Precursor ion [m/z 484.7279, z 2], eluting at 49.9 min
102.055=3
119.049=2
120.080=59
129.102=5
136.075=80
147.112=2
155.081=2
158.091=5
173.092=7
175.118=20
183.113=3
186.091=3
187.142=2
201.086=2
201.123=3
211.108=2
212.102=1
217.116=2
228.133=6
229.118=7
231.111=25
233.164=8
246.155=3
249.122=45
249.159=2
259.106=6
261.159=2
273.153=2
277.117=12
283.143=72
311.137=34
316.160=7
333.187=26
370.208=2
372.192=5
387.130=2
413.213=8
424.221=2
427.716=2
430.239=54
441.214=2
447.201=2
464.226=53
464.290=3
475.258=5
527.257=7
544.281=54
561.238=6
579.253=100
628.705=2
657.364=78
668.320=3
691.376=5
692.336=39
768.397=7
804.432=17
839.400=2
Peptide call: EFIDMSAR [confident]
Theoretical neutral mass: 967.4433 Da
Cleavages seen: 7 of 7
Protein match: GDP-mannose 4,6-dehydratase (gmd, Q06952)
Location: 262-269
Species: Vibrio cholerae
Observed mass: 967.441 Da
Order not fixed by the main ion series: none
Marked peaks: {"579.253": "y5+", "120.080": "imm F", "464.226": "y4+", "249.122": "a2+", "692.336": "y6+", "333.187": "y3+", "175.118": "y1+", "277.117": "b2+", "233.164": "internal-FI-CO", "229.118": "internal-ID", "316.160": "y3-NH3+", "259.106": "b2-H2O+", "561.238": "y5-H2O+", "372.192": "b3-H2O+", "158.091": "y1-NH3+", "246.155": "y2+", "102.055": "a1+", "201.123": "internal-ID-CO", "261.159": "internal-FI", "839.400": "y7+", "447.201": "y4-NH3+"}

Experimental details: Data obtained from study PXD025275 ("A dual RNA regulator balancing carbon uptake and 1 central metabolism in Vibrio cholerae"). Species of origin: Vibrio cholerae O1 biovar El Tor str. N16961. Digestion of the proteins employed trypsin. The instrument in this experiment was Q Exactive Plus; ions were fragmented by HCD.